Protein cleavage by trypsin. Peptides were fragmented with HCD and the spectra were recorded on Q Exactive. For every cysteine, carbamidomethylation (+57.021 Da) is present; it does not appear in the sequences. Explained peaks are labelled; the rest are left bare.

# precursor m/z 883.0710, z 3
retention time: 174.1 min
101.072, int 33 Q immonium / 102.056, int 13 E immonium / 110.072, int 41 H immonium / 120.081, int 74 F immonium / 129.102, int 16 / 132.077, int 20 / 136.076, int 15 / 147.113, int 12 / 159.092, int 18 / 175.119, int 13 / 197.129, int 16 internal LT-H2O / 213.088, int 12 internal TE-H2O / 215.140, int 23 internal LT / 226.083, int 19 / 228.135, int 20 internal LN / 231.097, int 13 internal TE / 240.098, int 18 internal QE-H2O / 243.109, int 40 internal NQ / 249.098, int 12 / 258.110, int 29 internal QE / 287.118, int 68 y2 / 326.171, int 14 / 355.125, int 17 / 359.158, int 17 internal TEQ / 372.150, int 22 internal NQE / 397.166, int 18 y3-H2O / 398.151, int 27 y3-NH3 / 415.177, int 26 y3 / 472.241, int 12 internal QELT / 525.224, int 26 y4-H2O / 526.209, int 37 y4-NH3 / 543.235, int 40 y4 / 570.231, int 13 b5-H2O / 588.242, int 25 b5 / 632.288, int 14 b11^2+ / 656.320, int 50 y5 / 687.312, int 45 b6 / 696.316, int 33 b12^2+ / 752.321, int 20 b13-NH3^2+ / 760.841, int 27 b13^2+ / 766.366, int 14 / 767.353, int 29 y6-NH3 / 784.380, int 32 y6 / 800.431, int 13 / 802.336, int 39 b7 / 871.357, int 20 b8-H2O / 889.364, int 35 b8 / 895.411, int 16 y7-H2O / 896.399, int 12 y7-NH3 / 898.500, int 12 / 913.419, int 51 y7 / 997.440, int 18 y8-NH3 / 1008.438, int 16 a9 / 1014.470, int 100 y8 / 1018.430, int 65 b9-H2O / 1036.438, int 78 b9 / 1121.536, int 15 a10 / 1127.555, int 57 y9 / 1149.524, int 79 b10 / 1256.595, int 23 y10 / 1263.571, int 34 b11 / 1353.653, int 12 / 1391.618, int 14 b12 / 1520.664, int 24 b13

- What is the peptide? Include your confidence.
  * DTFSHVDSFLNQELTEQLQQHM | 0.99

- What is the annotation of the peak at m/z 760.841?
  Ion: b13^2+. m/z: 760.841. Corresponds to the first 13 residues (DTFSHVDSFLNQE), charge 2+.

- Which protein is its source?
  Nucleolar complex protein 3 homolog (NOC3L, A0A8V0Z576, Gallus gallus), residues 753 to 774.

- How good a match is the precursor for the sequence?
  Computed m/z 883.0746, giving -4.1 ppm error.